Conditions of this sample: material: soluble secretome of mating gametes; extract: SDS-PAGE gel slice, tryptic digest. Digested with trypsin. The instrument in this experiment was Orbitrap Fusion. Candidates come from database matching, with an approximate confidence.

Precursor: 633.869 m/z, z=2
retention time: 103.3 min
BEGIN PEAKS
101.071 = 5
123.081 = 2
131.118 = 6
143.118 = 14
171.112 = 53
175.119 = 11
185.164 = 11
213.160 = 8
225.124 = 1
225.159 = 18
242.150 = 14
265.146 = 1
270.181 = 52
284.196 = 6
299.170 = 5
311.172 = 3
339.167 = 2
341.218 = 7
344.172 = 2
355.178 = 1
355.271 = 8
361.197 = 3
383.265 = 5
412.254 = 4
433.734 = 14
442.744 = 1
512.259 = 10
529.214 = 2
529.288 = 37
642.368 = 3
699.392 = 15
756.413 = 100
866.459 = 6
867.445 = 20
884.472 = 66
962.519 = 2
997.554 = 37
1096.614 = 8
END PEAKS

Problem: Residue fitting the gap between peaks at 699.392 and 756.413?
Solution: The residue matching the gap of 57.021 is glycine (G), residue mass 57.021.

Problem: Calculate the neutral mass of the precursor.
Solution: (m/z − 1.00728) × 2 = 1265.723 Da.

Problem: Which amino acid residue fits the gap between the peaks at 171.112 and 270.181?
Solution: The gap equals 99.069 and corresponds to valine (V), which has a residue mass of 99.068.

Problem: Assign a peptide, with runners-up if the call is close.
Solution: VAVLQGGLPAWR
Certainty: firm, 99%
Other possibilities: none in contention

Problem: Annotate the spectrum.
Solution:
ion	m/z
imm. Q	101.071
a2	143.118
b2	171.112
y1	175.119
int. VL-CO	185.164
int. VL	213.160
int. LQ	242.150
b3	270.181
int. AVL	284.196
int. LQG	299.170
int. VLQ	341.218
y2-NH3	344.172
int. PAW	355.178
a4	355.271
y2	361.197
b4	383.265
int. AVLQ	412.254
y8(2+)	442.744
y4-NH3	512.259
y4	529.288
y5	642.368
y6	699.392
y7	756.413
y8-NH3	867.445
y8	884.472
y9	997.554
y10	1096.614

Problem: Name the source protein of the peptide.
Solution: Sulfurtransferase (CHLRE_13g607050v5, A0A2K3D1J4), residues 158 to 169.